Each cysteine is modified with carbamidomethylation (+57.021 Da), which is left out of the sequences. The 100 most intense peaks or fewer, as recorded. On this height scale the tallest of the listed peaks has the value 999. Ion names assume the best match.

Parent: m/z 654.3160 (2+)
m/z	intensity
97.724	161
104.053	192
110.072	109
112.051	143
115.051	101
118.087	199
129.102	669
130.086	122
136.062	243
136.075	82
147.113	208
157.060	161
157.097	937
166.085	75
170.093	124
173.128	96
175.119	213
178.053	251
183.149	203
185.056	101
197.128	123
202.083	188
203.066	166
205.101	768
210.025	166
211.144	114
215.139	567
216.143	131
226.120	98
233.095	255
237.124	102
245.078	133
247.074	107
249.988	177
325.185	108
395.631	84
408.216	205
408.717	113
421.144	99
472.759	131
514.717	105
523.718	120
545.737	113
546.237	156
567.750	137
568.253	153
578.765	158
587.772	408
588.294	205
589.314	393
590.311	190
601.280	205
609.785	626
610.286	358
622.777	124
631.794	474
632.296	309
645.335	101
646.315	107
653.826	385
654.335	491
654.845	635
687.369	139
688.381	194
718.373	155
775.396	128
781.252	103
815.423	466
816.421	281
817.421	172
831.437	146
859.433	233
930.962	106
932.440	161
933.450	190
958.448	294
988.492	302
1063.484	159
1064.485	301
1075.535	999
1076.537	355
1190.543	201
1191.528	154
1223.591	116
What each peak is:
118.087,y1 +V
233.095,b2 +TM
859.433,b8
988.492,b9 +E
1075.535,b10 +S
1190.543,b11 +D
205.101,a2
104.053,immonium M
1076.537,b10 isotope
Assignment: TMSNLRGVESDV (90%)
Mods: none
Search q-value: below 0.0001
Stretches of unproven order: T1-M2, S3-V8

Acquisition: Sample source (organism): Staphylococcus aureus. Sample conditions: material: cytoplasmic proteins; method: label-free nanoLC-MS/MS. Proteins were cut into peptides with trypsin.